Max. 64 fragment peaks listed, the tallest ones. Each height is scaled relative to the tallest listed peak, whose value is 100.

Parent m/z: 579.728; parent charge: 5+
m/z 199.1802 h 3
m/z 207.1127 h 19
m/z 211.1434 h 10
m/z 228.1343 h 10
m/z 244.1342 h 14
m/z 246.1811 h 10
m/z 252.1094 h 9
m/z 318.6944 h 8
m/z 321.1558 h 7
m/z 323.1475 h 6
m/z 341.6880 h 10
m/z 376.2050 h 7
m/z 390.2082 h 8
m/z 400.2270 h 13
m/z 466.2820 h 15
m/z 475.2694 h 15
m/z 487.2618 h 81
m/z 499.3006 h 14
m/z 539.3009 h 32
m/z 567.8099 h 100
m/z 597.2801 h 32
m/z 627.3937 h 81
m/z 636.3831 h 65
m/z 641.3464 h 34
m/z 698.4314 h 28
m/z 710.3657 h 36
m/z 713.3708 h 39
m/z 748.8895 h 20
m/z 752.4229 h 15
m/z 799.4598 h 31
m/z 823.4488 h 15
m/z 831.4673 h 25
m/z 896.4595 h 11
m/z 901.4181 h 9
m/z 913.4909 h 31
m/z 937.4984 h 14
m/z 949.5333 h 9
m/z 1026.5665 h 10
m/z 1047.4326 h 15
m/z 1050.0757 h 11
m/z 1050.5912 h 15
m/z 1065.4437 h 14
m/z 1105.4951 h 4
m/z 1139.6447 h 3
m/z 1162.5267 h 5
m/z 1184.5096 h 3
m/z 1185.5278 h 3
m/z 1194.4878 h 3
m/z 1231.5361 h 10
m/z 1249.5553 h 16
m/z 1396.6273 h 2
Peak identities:
* 390.2082 = y(3) +QSR
* 487.2618 = y(4) +P
* 244.1342 = y(4)(2+)
* 831.4673 = b(15)(2+)
* 1050.0757 = b(20)(2+)
* 913.4909 = b(9)-H2O
* 1026.5665 = b(10)-H2O
* 1139.6447 = b(11)-H2O
Ranked matches:
1. TRPPPPPSTLLRPHNPPGSVPIVPQSR (confidence 60%)
Measured neutral mass: 2893.604 Da

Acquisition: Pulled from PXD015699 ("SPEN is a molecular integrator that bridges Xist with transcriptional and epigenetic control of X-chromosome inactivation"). Source species: Mus musculus. Sample conditions: material: nuclear extract; extract: GFP-trap immunoprecipitate. Proteins were subjected to digestion with trypsin. Note that the data were acquired on Q Exactive HF-X with HCD fragmentation.